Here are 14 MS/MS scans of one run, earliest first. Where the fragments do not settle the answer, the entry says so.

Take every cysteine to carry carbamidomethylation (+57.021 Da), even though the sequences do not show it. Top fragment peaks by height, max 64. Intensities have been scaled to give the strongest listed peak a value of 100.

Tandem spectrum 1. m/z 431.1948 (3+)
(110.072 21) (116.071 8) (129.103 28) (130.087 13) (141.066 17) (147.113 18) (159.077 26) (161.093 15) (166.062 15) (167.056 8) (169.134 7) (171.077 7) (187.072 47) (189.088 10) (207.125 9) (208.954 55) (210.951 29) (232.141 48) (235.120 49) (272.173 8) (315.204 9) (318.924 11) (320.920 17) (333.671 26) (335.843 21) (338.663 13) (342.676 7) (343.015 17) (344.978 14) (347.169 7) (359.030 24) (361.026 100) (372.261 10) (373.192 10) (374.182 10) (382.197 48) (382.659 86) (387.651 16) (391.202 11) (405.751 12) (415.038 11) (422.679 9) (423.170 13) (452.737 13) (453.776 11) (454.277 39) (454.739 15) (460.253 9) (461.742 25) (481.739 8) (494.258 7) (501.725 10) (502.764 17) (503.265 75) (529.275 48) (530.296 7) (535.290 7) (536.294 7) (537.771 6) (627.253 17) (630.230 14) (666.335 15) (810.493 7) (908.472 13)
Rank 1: TSTPT(ph)GHGASPAK
Match confidence: 0.55
Could also be: TST(ph)PTGHGASPAK (prob. 0.25); TSTPTGHGAS(ph)PAK (prob. 0.05)
Identified fragments (top candidate):
ion	m/z
immonium H	110.07
y1-H2O+	129.10
y1-NH3+	130.09
y1+	147.11
a2+	161.09
b2-H2O+	171.08
b2+	189.09
y3+	315.20
y10-H3PO4++	452.74
y10++	501.73
y11-H3PO4++	503.27
y6+	530.30

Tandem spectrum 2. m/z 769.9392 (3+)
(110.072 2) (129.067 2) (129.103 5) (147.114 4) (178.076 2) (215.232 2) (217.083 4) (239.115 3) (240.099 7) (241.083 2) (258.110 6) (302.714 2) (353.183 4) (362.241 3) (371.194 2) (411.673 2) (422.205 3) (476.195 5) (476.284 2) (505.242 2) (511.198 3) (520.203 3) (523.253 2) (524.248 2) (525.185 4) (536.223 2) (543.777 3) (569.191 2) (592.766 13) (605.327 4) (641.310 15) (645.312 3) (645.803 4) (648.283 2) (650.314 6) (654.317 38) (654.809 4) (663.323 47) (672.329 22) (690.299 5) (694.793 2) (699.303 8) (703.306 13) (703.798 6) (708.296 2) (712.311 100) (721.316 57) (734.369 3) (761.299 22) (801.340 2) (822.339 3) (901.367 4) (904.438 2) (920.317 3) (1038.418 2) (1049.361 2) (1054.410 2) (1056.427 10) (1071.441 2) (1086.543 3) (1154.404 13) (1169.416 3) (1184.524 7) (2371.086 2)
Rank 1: no peptide assigned

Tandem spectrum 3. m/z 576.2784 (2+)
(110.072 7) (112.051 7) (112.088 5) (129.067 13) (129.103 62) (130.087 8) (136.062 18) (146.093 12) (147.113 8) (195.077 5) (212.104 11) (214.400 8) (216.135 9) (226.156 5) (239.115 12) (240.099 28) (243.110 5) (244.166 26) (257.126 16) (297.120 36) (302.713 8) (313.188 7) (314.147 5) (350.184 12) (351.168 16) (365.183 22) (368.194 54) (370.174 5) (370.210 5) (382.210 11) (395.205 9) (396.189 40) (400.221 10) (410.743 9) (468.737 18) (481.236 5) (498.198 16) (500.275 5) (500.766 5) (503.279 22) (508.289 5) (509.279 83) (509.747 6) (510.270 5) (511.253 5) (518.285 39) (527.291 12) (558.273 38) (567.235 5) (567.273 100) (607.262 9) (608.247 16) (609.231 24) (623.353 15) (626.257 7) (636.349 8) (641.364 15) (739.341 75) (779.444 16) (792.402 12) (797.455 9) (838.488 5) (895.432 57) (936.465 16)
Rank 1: QQGVLQSS(ph)PK
Match confidence: 0.95
Monoisotopic mass: 1150.5384 Da; Precursor error: +3.4 ppm; Matched intensity: 60%; Stretches of unproven order: S7-S8
Identified fragments:
ion	m/z
y1-H2O+	129.10
y1-NH3+	130.09
y1+	147.11
y2-H2O+	226.16
b2-H2O+	239.12
b2-NH3+	240.10
y2+	244.17
b2+	257.13
b3-NH3+	297.12
y3-H3PO4+	313.19
b3+	314.15
y6++	370.17
b4-H2O+	395.21
b4-NH3+	396.19
y4-H3PO4+	400.22
y4+	498.20
b5-H2O+	508.29
b5-NH3+	509.28
precursor-H3PO4++	527.29
precursor-H2O++	567.27
y5-H2O+	608.25
y5-NH3+	609.23
y5+	626.26
b6-H2O+	636.35
y6-H3PO4+	641.36
y6+	739.34
y8-H3PO4+	797.46
y8+	895.43

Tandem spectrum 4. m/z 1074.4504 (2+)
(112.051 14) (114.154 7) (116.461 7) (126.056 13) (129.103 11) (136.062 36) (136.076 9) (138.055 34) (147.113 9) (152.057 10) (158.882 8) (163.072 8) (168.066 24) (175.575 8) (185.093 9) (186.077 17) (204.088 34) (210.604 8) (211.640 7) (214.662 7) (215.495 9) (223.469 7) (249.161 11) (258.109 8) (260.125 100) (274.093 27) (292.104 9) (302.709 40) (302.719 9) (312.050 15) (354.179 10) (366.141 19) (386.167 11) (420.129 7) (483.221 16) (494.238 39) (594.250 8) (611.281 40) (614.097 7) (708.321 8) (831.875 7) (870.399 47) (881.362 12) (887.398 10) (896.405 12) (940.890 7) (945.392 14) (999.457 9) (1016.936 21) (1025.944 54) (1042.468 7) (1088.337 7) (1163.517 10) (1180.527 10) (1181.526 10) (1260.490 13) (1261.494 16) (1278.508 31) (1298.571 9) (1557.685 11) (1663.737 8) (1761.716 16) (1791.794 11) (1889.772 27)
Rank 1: SSHSLPSEAS(ph)SQPQQEQPSG
Match confidence: 0.70
Could also be: S(ph)SHSLPSEASSQPQQEQPSG (prob. 0.10)
Identified fragments (top candidate):
ion	m/z
y2+	163.07
y3+	260.13
internal QPQ	354.18
internal QQE	386.17
b10-H3PO4++	483.22
b5-H2O+	494.24
internal PQQEQ	611.28
b16-H3PO4++	831.88
y8+	870.40
b12-H3PO4+	1180.53
b12-H3PO4+ M+1	1181.53
b12-H2O+	1260.49
b12-H2O+ M+1	1261.49
b12+	1278.51

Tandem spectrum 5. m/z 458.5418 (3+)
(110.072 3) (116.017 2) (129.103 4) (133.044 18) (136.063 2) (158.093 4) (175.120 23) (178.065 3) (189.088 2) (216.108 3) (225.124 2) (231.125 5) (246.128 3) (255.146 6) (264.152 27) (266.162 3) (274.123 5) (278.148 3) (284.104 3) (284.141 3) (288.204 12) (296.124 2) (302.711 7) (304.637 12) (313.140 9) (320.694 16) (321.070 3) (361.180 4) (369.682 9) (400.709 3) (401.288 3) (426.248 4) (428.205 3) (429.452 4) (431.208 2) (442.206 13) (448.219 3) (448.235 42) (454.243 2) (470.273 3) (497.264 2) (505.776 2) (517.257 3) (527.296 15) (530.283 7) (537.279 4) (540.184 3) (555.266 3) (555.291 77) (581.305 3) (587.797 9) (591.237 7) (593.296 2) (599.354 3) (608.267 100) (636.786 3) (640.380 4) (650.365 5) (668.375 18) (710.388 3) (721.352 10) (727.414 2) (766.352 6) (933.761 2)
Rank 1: TDRS(ph)ILCCLR
Match confidence: 0.99
Monoisotopic mass: 1372.5993 Da; Precursor error: +3.1 ppm; Matched intensity: 68%; Stretches of unproven order: D2-S4
Identified fragments:
ion	m/z
immonium C(cam)	133.04
y1-NH3+	158.09
y1+	175.12
a2+	189.09
y3-NH3++	216.11
internal LC-CO	246.13
internal LC	274.12
b5-H3PO4++	278.15
y2+	288.20
y4-NH3++	296.12
y4++	304.64
internal CC	321.07
y5++	361.18
y3-NH3+	431.21
b4-H3PO4+	442.21
y3+	448.24
y8-H3PO4++	530.28
b4+	540.18
b5-H3PO4+	555.29
y9-H3PO4++	587.80
y4-NH3+	591.24
y4+	608.27
y9++	636.79
b6-H3PO4+	668.38
y5+	721.35
b6+	766.35

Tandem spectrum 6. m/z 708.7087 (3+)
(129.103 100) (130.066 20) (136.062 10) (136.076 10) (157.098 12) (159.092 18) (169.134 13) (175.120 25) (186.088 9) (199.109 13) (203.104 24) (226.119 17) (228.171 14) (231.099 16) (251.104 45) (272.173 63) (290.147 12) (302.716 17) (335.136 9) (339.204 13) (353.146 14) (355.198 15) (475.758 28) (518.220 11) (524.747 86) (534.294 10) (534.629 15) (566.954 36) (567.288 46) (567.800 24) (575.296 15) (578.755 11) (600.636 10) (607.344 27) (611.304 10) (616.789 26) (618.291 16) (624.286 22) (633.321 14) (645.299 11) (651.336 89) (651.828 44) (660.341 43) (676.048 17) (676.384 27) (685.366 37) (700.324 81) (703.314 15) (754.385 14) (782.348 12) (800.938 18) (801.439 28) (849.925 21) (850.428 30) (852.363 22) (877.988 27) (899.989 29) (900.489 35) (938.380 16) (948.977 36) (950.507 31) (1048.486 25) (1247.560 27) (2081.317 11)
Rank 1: VKPTPQLLPPTERPMS(ph)PR
Match confidence: 0.85
Monoisotopic mass: 2123.0962 Da; Precursor error: +3.8 ppm; Matched intensity: 27%; Stretches of unproven order: V1-K2, P5-L8, P9-S16
Identified fragments:
ion	m/z
y1+	175.12
b2+	228.17
y2+	272.17
y10-H3PO4++	575.30
y15+++	600.64
y10++	624.29
precursor-H3PO4+++	676.05
precursor-H3PO4+++ M+1	676.38
y14-H3PO4++	800.94
y14-H3PO4++ M+1	801.44
y14++	849.93
y14++ M+1	850.43
b16-H3PO4++	877.99
y16-H3PO4++	899.99
y16-H3PO4++ M+1	900.49
y16++	948.98
y10+	1247.56

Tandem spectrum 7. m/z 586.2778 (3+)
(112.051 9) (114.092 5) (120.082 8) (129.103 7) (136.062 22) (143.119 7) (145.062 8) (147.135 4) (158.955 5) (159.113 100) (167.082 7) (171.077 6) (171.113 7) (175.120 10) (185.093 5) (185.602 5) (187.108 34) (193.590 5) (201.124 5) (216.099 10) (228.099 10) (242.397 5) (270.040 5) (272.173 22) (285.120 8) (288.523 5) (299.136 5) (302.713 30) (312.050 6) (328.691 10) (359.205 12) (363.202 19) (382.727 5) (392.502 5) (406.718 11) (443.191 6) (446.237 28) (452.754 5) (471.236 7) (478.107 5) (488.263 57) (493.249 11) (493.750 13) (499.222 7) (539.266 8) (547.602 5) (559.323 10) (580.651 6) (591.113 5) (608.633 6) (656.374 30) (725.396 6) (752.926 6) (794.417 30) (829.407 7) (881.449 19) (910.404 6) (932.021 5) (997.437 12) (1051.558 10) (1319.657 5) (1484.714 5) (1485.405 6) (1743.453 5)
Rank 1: SVSGASTGLSSS(ph)PLSSPR
Match confidence: 0.98
Monoisotopic mass: 1755.8040 Da; Precursor error: +4.3 ppm; Matched intensity: 49%; Stretches of unproven order: S1-V2, S3-L9, S11-S12
Identified fragments:
ion	m/z
internal GL-CO	143.12
internal SG	145.06
a2+	159.11
internal SP-H2O	167.08
internal GL	171.11
y1+	175.12
internal SP	185.09
b2+	187.11
internal LS	201.12
internal SGA	216.10
y2+	272.17
y6++	328.69
y3+	359.21
y7-H3PO4++	363.20
y8-H3PO4++	406.72
y4+	446.24
y9++	499.22
y5+	559.32
y6+	656.37
y7-H3PO4+	725.40
b10-H2O+	829.41
y8+	910.40
y9+	997.44

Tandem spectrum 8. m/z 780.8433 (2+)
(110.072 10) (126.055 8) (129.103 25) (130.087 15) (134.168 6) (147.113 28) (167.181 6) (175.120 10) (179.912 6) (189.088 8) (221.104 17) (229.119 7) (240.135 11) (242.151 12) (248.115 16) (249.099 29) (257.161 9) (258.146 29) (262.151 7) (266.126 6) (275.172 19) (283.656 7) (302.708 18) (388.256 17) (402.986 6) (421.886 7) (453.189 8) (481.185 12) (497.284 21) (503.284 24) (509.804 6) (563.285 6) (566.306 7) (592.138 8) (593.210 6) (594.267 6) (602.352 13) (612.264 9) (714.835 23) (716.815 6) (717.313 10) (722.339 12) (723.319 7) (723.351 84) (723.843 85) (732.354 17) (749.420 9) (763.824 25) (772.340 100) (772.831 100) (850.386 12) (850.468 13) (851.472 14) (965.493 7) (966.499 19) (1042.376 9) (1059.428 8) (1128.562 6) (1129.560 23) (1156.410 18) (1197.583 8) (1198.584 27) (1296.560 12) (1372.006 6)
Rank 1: QHS(ph)YDTFVDLQK
Match confidence: 0.99
Monoisotopic mass: 1559.6657 Da; Precursor error: +4.0 ppm; Matched intensity: 30%; Stretches of unproven order: none
Identified fragments:
ion	m/z
immonium H	110.07
y1-H2O+	129.10
y1-NH3+	130.09
y1+	147.11
b2-H2O+	248.12
b2-NH3+	249.10
y2-H2O+	257.16
y2-NH3+	258.15
b2+	266.13
y2+	275.17
y3+	388.26
y4+	503.28
y5+	602.35
y11++	716.82
y11++ M+1	717.31
y6+	749.42
y7+	850.47
y7+ M+1	851.47
y8+	965.49
y9+	1128.56
b9-NH3+	1156.41
y10-H3PO4+	1197.58

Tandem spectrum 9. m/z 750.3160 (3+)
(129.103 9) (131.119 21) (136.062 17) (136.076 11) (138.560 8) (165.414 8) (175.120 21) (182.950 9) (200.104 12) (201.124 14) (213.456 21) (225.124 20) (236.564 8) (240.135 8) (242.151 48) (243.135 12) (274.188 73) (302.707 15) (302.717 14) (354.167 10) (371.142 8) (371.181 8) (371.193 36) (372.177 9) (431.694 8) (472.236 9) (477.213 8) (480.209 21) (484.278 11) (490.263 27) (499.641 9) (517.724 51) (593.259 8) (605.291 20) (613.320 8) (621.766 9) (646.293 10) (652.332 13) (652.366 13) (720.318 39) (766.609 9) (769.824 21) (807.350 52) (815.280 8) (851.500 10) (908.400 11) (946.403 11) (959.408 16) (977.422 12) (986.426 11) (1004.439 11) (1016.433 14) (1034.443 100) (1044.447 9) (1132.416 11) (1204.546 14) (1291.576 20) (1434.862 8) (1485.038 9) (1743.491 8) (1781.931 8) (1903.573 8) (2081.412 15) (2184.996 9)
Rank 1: LQELESCSGLGS(ph)TSDDTDVR
Match confidence: 0.99
Monoisotopic mass: 2247.9203 Da; Precursor error: +2.6 ppm; Matched intensity: 61%; Stretches of unproven order: L1-Q2, S6-G9, G11-S12, T17-D18
Identified fragments:
ion	m/z
y1+	175.12
b2-NH3+	225.12
b2+	242.15
internal EL	243.14
y2+	274.19
b3-NH3+	354.17
b3+	371.19
internal ELE	372.18
b4+	484.28
y4+	490.26
y10-H3PO4++	517.72
y5+	605.29
b5+	613.32
y13-H3PO4++	646.29
y6+	720.32
y15-H3PO4++	769.82
y7+	807.35
y8+	908.40
y9-H3PO4+	977.42
b9-H2O+	986.43
b9+	1004.44
y10-H3PO4+	1034.44
y10+	1132.42
y12-H3PO4+	1204.55
y13-H3PO4+	1291.58

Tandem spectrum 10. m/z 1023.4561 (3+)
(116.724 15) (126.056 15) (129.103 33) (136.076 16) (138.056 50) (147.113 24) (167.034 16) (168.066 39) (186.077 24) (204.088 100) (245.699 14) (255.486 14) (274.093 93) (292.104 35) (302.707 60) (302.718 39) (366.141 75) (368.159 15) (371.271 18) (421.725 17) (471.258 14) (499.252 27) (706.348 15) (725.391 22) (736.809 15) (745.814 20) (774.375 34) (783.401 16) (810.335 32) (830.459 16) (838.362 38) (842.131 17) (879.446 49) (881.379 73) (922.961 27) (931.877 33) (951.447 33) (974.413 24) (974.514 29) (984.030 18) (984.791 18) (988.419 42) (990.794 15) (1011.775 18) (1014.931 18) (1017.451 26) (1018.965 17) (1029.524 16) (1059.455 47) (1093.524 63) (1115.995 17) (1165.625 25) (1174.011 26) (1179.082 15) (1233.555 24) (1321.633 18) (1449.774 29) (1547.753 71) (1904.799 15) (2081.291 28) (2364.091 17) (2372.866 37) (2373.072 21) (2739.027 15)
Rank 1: KSEPSS(ph)PDHGSSTIEQDLAALDAEM(ox)TQK
Match confidence: 0.35
Could also be: KS(ph)EPSSPDHGSSTIEQDLAALDAEM(ox)TQK (prob. 0.20); KSEPS(ph)SPDHGSSTIEQDLAALDAEM(ox)TQK (prob. 0.20); KSEPSSPDHGS(ph)STIEQDLAALDAEM(ox)TQK (prob. 0.05)
Identified fragments (top candidate):
ion	m/z
y1-H2O+	129.10
y1+	147.11
b14-H2O++	736.81
b14++	745.81
b15++	810.34
y7+	838.36
b17++	931.88
y8+	951.45
b18++	988.42
precursor-H3PO4+++	990.79
b19-H2O++	1014.93
precursor-H2O+++	1017.45
y10-CH4SO+	1029.52
b20++	1059.46
y10+	1093.52
b21++	1116.00
y12+	1321.63
y22+	2373.07

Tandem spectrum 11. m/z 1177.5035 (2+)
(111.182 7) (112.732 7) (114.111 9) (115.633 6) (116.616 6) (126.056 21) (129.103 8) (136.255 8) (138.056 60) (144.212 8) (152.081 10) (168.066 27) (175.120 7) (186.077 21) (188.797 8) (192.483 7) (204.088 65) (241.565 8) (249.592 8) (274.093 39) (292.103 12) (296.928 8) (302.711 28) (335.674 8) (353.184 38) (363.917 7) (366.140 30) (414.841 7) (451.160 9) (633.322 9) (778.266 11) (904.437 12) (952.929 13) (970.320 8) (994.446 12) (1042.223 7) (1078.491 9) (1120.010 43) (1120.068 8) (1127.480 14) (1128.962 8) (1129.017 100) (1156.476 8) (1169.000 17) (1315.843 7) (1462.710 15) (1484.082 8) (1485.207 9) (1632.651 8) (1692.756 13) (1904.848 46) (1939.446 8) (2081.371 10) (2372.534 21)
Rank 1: T(ph)PATPDDDLDESLAAEESELR
Match confidence: 0.75
Could also be: TPAT(ph)PDDDLDESLAAEESELR (prob. 0.15)
Identified fragments (top candidate):
ion	m/z
y1+	175.12
b4-H3PO4+	353.18
b4+	451.16
y5+	633.32
b7+	778.27
y8+	904.44
y18-NH3++	994.45
y20-NH3++	1078.49
precursor-NH3++	1169.00

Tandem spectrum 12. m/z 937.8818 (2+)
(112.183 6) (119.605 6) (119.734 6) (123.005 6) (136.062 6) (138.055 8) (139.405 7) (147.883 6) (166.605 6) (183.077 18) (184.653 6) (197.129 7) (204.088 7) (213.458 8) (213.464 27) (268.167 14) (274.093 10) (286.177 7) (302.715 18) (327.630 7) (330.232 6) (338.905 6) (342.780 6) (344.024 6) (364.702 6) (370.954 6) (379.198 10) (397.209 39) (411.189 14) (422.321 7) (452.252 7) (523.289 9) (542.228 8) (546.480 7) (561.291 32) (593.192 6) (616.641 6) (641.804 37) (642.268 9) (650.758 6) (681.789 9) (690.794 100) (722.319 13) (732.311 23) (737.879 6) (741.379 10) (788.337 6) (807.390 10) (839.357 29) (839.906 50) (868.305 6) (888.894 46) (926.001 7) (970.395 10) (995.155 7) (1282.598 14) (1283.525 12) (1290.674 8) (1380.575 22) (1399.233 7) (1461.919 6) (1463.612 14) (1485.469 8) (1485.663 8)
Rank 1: (ac)-SALT(ph)PPTDMPT(ph)PTTDK
Match confidence: 0.75
Could also be: (ac)-S(ph)ALTPPTDMPT(ph)PTTDK (prob. 0.15)
Identified fragments (top candidate):
ion	m/z
b2-H2O+	183.08
a3+	286.18
b4-H3PO4+	397.21
internal PPTD	411.19
internal PPTDM	542.23
y5+	561.29
y12-H3PO4++	641.80
y11++	642.27
y12-H2O++	681.79
y12++	690.79
y13-H3PO4++	732.31
y7-H3PO4+	741.38
b8-H3PO4+	807.39
y7+	839.36
precursor-H3PO4++	888.89
y8+	970.40
y12-H3PO4+	1282.60
y11+	1283.53
y12+	1380.58
y13-H3PO4+	1463.61

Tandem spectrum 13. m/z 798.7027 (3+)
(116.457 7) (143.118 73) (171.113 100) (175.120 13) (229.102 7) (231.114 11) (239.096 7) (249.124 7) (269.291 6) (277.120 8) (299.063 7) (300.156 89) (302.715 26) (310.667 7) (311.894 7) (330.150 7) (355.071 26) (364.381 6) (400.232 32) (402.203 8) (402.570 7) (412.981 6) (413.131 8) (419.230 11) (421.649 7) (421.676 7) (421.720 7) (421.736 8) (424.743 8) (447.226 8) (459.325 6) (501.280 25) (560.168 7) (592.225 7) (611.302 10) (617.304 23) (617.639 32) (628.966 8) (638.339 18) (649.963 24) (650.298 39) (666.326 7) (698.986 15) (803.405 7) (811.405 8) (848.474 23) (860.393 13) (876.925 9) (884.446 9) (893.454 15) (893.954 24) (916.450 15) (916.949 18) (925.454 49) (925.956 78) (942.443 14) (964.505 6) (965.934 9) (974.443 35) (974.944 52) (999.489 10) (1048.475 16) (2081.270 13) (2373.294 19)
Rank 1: GLEFPMTDLDM(ox)LS(ph)PIHTPQR
Match confidence: 0.95
Monoisotopic mass: 2393.0797 Da; Precursor error: +2.8 ppm; Matched intensity: 60%; Stretches of unproven order: G1-L2, P5-M6, T7-S13, P14-I15, P18-Q19
Identified fragments:
ion	m/z
a2+	143.12
b2+	171.11
y1+	175.12
internal PM	229.10
internal EF-CO	249.12
internal EF	277.12
b3+	300.16
y5-H2O++	310.67
internal PMT	330.15
y3+	400.23
a4+	419.23
y7++	424.74
b4+	447.23
y4+	501.28
y5+	638.34
y17+++	698.99
y14-H3PO4++	811.41
y7+	848.47
y14++	860.39
y15-H3PO4++	876.93
y16-H3PO4++	925.45
y16-H3PO4++ M+1	925.96
y16-CH4SO++	942.44
y16-NH3++	965.93
y16++	974.44
y16++ M+1	974.94

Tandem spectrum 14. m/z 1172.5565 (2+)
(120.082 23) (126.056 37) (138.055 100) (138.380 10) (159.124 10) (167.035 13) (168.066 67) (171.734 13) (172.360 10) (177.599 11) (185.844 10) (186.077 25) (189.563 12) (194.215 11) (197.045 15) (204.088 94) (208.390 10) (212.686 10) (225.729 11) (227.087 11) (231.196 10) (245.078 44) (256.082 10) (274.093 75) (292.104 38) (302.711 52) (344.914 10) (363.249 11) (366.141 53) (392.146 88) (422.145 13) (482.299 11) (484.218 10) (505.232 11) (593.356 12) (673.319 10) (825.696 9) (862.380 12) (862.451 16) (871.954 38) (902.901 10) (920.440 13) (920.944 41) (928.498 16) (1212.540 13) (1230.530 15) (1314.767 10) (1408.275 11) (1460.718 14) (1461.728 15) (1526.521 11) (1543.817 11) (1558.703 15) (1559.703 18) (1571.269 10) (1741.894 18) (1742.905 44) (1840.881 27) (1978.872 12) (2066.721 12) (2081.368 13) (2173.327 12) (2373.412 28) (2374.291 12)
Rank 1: DEFLPALSLQSGALDGSSES(ph)LK
Match confidence: 0.50
Could also be: DEFLPALSLQSGALDGSS(ph)ESLK (prob. 0.20); DEFLPALSLQSGALDGS(ph)SESLK (prob. 0.15)
Identified fragments (top candidate):
ion	m/z
immonium F	120.08
b2+	245.08
b3+	392.15
b4+	505.23
b6+	673.32
y18++	920.44
y12+	1230.53
y15-H3PO4+	1460.72
y15-H3PO4+ M+1	1461.73
y15+	1558.70
y15+ M+1	1559.70
y18-H3PO4+	1741.89

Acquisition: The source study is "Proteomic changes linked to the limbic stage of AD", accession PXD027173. The sample was obtained from Homo sapiens. The sample: material: brain tissue, perirhinal cortex; clinical group: Alzheimer's disease (Braak stage III-IV); extract: Fe(III)-IMAC phosphopeptide enrichment. Proteins were subjected to digestion with trypsin. Instrument = Q Exactive HF; fragmentation = HCD.